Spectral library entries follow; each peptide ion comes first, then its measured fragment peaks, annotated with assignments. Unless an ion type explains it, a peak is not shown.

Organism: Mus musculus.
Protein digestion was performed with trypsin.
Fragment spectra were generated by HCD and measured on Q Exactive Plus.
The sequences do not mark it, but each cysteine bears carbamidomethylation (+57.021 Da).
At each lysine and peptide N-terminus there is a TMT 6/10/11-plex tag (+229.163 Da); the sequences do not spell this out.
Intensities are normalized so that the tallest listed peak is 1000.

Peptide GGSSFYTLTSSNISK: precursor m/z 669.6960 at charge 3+
x=120.081 h=712 annotation=imm F
x=136.075 h=739 annotation=imm Y
x=187.144 h=103 annotation=internal TL-CO
x=215.139 h=91 annotation=internal TL
x=230.169 h=773 annotation=intact tag
x=376.275 h=361 annotation=y1
x=463.306 h=1000 annotation=y2
x=518.276 h=281 annotation=b4
x=576.390 h=194 annotation=y3
x=637.349 h=190 annotation=a5
x=665.343 h=548 annotation=b5
x=690.433 h=108 annotation=y4
x=777.463 h=123 annotation=y5
x=828.406 h=282 annotation=b6
x=864.496 h=108 annotation=y6
x=911.442 h=231 annotation=b7-H2O
x=929.453 h=251 annotation=b7
x=965.546 h=77 annotation=y7
How sure: confident

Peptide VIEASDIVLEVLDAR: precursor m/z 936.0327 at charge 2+
x=158.092 h=146 annotation=y1-NH3
x=175.118 h=632 annotation=y1
x=229.128 h=72 annotation=y2-NH3
x=230.169 h=701 annotation=intact tag
x=243.133 h=74 annotation=internal IE
x=246.155 h=1000 annotation=y2
x=301.242 h=276 annotation=a1
x=329.237 h=425 annotation=b1
x=442.320 h=134 annotation=b2
x=571.363 h=157 annotation=b3
x=573.333 h=60 annotation=y5
x=642.399 h=60 annotation=b4
x=844.457 h=189 annotation=b6
x=957.540 h=87 annotation=b7
x=1027.607 h=67 annotation=y9
x=1028.611 h=98 annotation=a8
x=1056.607 h=67 annotation=b8
x=1057.611 h=68 annotation=b8 isotope
How sure: confident

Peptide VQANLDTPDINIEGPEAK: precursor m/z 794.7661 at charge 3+
x=155.081 h=113 annotation=internal GP
x=185.092 h=144 annotation=internal PD-CO
x=199.107 h=131 annotation=internal TP
x=200.139 h=245 annotation=internal NL-CO
x=201.123 h=86 annotation=internal LD-CO
x=213.087 h=1000 annotation=internal PD
x=217.081 h=79 annotation=internal DT
x=227.102 h=183 annotation=internal PE
x=228.134 h=239 annotation=internal NL
x=229.118 h=78 annotation=internal LD
x=230.170 h=767 annotation=intact tag
x=301.243 h=111 annotation=a1
x=314.133 h=96 annotation=internal DTP
x=326.170 h=207 annotation=internal PDI
x=329.238 h=240 annotation=b1
x=337.207 h=305 annotation=y4 2+
x=376.275 h=756 annotation=y1
x=440.213 h=399 annotation=internal PDIN
x=447.312 h=708 annotation=y2
x=457.296 h=337 annotation=b2
x=528.333 h=225 annotation=b3
x=558.344 h=85 annotation=y3-H2O
x=576.354 h=221 annotation=y3
x=642.376 h=499 annotation=b4
x=673.406 h=574 annotation=y4
x=730.428 h=947 annotation=y5
x=755.459 h=297 annotation=b5
x=841.460 h=165 annotation=y6-H2O
x=859.470 h=524 annotation=y6
x=870.486 h=838 annotation=b6
x=943.537 h=78 annotation=a7
x=971.533 h=727 annotation=b7
x=1183.613 h=283 annotation=b9
How sure: confident